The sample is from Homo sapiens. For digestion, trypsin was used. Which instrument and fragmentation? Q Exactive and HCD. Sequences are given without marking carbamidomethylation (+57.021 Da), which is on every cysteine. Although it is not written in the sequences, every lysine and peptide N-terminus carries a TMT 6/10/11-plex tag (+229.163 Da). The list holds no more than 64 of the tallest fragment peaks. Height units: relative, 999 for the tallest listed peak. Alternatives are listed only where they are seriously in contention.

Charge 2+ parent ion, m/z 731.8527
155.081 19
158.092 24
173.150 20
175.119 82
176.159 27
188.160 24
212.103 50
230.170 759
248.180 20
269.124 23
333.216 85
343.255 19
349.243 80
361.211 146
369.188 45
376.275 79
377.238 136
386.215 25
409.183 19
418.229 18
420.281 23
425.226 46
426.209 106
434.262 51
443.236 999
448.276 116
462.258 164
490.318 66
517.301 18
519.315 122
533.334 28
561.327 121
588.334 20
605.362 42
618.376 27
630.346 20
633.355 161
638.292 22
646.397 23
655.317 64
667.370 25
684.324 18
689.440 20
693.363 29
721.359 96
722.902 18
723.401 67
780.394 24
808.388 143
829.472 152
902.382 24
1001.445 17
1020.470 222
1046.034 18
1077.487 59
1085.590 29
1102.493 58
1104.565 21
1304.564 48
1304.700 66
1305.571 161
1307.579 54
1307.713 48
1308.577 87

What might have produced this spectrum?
{"MTVCSPDGPGGR": "99%"}

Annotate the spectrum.
175.12 is y1, 386.22 is y4, 443.24 is y5, 655.32 is y7, 902.38 is y9, 1001.45 is y10, 1102.49 is y11, 361.21 is b1, 462.26 is b2, 561.33 is b3, 721.36 is b4, 808.39 is b5, 1020.47 is b7, 1077.49 is b8, 158.09 is y1-NH3, 369.19 is y4-NH3, 426.21 is y5-NH3, 638.29 is y7-NH3, 333.22 is a1, 434.26 is a2, 533.33 is a3, 693.36 is a4, 780.39 is a5, 155.08 is internal-GP, 212.10 is internal-GPG, 269.12 is internal-GPGG, 230.17 is whole tag

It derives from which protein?
Tumor-associated calcium signal transducer 2 (TACSTD2, P09758), residues 41 to 52.

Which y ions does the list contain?
y1, y4, y5, y7, y9, y10 and y11.